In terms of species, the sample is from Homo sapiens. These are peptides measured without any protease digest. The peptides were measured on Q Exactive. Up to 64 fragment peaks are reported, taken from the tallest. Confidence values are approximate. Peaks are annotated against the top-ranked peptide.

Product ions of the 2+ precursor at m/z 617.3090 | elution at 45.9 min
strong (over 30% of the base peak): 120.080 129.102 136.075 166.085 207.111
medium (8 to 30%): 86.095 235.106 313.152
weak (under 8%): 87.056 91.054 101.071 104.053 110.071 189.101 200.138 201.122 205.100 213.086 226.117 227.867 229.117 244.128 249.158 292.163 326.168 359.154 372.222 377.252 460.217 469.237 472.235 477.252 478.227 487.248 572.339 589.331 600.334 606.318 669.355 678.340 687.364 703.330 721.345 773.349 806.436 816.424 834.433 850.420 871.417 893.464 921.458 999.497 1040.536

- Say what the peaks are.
  y1	166.085
y2	313.152
y7	871.417
y8	999.497
b2	235.106
b4	478.227
b5	606.318
b6	721.345
b7	834.433
b8	921.458
b4-H2O	460.217
b6-H2O	703.330
b7-H2O	816.424
a2	207.111
a7	806.436
a8	893.464
IS internal	201.122
DI internal	229.117
KD internal	244.128
YK internal	292.163
DKD internal	359.154
KDK internal	372.222
DKDI internal	472.235
KDKD internal	487.248
immonium L/I	86.095
immonium F	120.080
immonium Y	136.075

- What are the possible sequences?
  AYKDKDISFF (prob. 99%)